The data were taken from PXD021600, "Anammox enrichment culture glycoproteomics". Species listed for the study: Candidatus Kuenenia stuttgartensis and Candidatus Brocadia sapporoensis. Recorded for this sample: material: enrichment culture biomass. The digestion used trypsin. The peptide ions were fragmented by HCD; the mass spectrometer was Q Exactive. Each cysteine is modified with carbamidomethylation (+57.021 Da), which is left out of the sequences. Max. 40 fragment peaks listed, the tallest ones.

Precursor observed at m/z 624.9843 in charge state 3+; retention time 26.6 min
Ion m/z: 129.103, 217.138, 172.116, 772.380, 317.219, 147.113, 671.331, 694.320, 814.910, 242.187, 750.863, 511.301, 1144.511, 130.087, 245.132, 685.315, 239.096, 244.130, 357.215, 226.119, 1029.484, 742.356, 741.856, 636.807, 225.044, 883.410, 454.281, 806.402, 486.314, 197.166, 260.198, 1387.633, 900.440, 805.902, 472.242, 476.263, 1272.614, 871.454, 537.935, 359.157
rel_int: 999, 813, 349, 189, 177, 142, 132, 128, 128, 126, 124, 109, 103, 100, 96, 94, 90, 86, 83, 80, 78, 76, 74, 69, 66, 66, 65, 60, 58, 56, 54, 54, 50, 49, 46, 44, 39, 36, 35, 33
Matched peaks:
y1 +K	147.113
y2 +L	260.198
y3 +G	317.219
y4 +H	454.281
y5 +G	511.301
y6 +C	671.331
y7 +T	772.380
y8 +Q	900.440
y9 +E	1029.484
y10 +D	1144.511
y11 +K	1272.614
y11 2+	636.807
y12 +D	1387.633
y12 2+	694.320
y13 2+ +I	750.863
y14 2+ +K	814.910
y15 2+ +L	871.454
b2 +ML	245.132
b4 +KI	486.314
y1-H2O	129.103
y1-NH3	130.087
y2-H2O	242.187
y8-NH3	883.410
y12-H2O 2+	685.315
y13-H2O 2+	741.856
y13-NH3 2+	742.356
y14-H2O 2+	805.902
y14-NH3 2+	806.402
a2	217.138
int(DK)	244.130
int(KID)	357.215
int(DKD)	359.157
int(IDKD)	472.242
Ranking:
#1 MLKIDKDEQTCGHGLK: 99%
Modifications: only the fixed ones | Calculated mass: 1871.9234 Da | Precursor mass error: +4.1 ppm | Share of listed intensity explained: 86% | Backbone bonds with an ion: 15 of 15 | Observed mass: 1871.931 Da | Order not shown by the fragments: none